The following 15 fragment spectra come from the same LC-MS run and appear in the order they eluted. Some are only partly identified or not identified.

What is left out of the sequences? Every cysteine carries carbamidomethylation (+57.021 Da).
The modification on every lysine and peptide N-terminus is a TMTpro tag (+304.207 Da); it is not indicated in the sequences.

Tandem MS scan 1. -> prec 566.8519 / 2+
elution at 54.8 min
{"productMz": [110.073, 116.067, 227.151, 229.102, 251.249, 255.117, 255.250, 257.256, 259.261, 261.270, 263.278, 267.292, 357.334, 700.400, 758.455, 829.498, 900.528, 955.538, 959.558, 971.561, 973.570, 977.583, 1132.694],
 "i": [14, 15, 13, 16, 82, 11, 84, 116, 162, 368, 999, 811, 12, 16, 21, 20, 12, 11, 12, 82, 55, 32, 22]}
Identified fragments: none
Leading candidate: no peptide assigned

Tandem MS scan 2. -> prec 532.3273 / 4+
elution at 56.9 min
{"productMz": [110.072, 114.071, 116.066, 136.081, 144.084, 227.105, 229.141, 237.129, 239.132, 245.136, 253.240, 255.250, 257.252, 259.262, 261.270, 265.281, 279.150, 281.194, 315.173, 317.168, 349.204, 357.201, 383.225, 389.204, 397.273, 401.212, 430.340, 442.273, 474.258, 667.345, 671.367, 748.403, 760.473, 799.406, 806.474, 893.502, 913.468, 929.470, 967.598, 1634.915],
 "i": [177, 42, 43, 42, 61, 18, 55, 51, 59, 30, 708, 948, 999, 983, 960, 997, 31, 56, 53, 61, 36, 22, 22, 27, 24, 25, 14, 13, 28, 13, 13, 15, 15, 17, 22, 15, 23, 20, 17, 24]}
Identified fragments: none
Leading candidate: none found

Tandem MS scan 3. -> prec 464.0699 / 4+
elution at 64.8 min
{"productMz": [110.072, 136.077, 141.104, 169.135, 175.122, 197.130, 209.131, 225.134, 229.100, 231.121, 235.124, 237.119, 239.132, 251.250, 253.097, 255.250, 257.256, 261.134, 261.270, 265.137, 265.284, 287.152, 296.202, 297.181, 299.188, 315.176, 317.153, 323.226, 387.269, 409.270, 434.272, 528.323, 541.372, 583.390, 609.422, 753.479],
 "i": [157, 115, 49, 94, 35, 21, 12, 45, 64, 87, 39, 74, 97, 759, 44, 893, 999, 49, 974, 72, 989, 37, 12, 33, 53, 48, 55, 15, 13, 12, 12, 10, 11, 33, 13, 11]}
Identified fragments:
y1+ +R	175.122
y3+ +VI	387.269
y5+ +PV	583.390
Leading candidate: TKKPVVIR 40%

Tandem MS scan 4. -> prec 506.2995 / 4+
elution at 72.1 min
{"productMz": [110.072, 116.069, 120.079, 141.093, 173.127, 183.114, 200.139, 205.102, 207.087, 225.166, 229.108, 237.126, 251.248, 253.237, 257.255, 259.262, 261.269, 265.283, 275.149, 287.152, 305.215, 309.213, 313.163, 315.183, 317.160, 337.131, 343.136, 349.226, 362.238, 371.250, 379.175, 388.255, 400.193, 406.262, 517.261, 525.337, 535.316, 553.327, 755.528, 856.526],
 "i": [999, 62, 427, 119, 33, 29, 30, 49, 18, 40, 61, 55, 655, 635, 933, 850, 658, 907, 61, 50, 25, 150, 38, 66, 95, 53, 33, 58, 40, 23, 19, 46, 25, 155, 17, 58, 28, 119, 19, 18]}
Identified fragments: none
Leading candidate: none found

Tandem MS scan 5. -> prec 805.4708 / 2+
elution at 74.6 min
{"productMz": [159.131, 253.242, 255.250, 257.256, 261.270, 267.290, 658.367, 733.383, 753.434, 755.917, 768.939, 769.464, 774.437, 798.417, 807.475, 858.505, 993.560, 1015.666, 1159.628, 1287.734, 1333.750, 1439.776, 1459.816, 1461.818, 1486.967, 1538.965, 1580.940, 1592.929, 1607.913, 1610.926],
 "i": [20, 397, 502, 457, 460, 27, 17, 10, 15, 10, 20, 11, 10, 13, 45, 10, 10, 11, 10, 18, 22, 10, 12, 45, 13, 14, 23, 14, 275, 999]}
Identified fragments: none
Leading candidate: no peptide assigned

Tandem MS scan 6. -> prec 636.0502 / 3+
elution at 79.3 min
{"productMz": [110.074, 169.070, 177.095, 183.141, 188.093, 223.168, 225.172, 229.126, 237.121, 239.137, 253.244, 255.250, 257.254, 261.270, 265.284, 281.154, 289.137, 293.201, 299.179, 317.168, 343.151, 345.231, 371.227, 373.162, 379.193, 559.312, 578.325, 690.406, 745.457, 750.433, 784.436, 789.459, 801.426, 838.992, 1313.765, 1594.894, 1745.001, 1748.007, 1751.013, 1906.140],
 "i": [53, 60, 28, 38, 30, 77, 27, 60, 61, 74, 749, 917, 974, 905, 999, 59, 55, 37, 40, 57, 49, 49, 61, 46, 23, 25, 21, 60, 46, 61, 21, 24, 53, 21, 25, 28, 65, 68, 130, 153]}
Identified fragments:
b4+	690.406
b3-H2O+	559.312
precursor+	1906.140
Leading candidate: NASLVRPLGEGGK 55%

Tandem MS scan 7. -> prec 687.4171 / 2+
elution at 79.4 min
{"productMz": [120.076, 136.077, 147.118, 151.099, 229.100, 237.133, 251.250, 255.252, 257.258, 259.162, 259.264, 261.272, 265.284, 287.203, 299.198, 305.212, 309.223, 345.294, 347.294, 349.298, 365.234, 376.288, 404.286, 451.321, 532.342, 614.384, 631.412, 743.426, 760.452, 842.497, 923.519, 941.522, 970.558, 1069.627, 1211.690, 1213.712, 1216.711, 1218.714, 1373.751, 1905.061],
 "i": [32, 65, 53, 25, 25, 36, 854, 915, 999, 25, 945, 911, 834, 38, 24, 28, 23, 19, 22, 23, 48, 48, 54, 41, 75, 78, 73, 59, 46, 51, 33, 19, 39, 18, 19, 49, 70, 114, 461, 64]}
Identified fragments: none
Leading candidate: no confident match

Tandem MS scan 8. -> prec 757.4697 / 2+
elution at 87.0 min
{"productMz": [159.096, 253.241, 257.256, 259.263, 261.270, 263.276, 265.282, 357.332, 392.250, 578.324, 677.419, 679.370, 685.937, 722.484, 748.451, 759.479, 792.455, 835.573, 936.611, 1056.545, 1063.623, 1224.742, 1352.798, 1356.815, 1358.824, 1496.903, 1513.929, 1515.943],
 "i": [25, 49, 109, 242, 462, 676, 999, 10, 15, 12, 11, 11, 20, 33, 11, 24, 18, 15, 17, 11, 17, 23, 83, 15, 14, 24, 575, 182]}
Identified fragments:
y4+	722.484
y5+ +L	835.573
y6+ +T	936.611
b2+ +LC	578.324
b3+ +T	679.370
b4+ +L	792.455
b7+ +ASL	1063.623
precursor-H2O++	748.451
precursor+	1513.929
Leading candidate: LCTLASLK 70%

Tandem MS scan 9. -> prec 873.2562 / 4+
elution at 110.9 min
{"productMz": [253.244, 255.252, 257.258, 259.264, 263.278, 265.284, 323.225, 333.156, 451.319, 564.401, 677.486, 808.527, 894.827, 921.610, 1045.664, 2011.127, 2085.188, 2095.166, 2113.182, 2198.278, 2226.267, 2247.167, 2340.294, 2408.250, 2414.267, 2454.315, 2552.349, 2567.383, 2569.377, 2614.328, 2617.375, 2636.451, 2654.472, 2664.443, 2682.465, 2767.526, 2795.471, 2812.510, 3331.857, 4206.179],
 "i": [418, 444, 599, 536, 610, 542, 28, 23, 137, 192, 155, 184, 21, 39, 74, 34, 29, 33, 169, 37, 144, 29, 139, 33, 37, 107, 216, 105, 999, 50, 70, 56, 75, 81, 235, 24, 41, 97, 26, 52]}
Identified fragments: none
Leading candidate: none found

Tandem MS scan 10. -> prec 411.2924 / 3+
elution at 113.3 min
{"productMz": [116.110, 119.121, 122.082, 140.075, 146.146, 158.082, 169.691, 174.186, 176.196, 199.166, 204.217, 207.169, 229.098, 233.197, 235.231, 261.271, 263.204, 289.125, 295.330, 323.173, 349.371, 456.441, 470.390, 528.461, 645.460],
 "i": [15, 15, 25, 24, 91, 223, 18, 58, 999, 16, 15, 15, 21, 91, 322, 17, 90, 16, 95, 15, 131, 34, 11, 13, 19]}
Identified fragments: none
Leading candidate: no reliable match

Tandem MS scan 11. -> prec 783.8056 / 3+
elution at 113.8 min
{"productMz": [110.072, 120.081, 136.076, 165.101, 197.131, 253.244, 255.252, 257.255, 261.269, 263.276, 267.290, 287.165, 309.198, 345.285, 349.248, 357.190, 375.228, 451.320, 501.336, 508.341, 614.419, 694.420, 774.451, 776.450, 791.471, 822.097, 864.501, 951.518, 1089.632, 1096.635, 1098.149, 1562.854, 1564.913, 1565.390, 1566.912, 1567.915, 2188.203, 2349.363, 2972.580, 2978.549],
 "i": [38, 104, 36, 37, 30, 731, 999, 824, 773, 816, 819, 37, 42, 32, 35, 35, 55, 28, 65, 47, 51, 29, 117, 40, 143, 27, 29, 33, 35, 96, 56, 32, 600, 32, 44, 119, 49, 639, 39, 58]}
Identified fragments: none
Leading candidate: unidentified

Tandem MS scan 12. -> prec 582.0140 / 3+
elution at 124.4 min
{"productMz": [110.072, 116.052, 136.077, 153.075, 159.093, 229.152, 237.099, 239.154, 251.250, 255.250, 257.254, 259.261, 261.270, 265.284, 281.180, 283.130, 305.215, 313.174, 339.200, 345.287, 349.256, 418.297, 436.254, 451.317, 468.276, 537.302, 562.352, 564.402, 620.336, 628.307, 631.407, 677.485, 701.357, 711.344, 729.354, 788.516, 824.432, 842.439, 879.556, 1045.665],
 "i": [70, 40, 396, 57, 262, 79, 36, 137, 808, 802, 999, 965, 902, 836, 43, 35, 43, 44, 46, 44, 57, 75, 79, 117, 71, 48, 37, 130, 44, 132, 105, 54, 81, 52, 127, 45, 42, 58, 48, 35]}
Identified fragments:
y1+ +K	451.317
y2+ +L	564.402
y3+ +I	677.485
b1+ +Y	468.276
b2+ +C	628.307
b3+ +T	729.354
b4+ +L	842.439
y4-NH3+	788.516
b3-H2O+	711.344
b4-H2O+	824.432
a3+	701.357
Y immonium	136.077
cleaved tag	305.215
Leading candidate: YCTLPQILK 98%
Formula: C68[13C]14H136N14[15N]4O20S
Calculated mass: 1743.0250 Da
Matched intensity: 17%
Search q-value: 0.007
Species: Cricetulus griseus
Residues the ladder does not order: P5-Q6

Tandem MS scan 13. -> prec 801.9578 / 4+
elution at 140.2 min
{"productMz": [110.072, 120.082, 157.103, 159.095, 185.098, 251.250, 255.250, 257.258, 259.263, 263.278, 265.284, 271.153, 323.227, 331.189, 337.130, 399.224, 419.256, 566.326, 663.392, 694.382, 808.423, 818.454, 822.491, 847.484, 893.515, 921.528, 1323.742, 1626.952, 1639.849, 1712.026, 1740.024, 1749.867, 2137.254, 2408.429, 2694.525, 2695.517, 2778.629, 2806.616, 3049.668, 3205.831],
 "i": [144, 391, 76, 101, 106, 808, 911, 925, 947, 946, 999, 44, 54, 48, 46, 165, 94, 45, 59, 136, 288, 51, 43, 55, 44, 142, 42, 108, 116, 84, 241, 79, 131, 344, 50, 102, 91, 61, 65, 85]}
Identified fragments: none
Leading candidate: unknown

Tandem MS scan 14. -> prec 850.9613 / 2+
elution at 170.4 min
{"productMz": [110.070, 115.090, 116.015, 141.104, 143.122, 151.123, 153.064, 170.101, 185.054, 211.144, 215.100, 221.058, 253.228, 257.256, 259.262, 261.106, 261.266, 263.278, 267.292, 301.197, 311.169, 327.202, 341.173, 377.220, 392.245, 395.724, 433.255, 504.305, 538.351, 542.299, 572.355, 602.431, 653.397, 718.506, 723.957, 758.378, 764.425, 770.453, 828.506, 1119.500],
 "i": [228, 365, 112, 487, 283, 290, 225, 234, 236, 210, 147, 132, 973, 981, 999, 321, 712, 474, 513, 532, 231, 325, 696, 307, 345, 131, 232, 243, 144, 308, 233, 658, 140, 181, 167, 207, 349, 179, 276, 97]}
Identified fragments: none
Leading candidate: unidentified

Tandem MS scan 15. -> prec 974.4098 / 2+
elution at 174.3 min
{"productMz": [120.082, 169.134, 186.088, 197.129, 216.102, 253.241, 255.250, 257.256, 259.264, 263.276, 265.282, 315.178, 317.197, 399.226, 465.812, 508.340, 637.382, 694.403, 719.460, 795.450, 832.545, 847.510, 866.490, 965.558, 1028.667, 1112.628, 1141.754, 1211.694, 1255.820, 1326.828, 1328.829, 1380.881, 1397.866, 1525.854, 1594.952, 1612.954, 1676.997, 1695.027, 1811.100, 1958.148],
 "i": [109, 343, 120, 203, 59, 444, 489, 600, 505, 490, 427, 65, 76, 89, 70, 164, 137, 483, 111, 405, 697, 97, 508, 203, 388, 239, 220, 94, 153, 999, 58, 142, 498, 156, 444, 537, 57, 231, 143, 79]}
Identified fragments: none
Leading candidate: no peptide assigned
Seems to contain ions of: VTLTLPVLNAAQSVVFVATGEGK (3+), giving y2+ 508.340, y3+ 637.382, y4+ 694.403, b4+ 719.460, y5+ 795.450, b5+ 832.545, y6+ 866.490, y7+ 965.558, b7+ 1028.667, y8+ 1112.628, b8+ 1141.754, y9+ 1211.694, b10+ 1326.828, b11+ 1397.866, y12+ 1525.854, b13+ 1612.954, b15+ 1811.100

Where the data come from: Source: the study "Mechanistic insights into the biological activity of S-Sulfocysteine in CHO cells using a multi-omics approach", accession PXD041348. The sample analysed here came from Cricetulus griseus. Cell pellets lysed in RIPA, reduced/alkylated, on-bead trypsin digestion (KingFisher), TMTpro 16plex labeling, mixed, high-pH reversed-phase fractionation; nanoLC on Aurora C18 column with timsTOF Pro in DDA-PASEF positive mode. The sample: run type: fraction series; strain: CHO-K1 GS; material: cells; extract: tryptic peptides, high pH reversed-phase fraction; fraction: fraction 4. The protease used was trypsin. Tandem mass spectra were obtained on timsTOF Pro.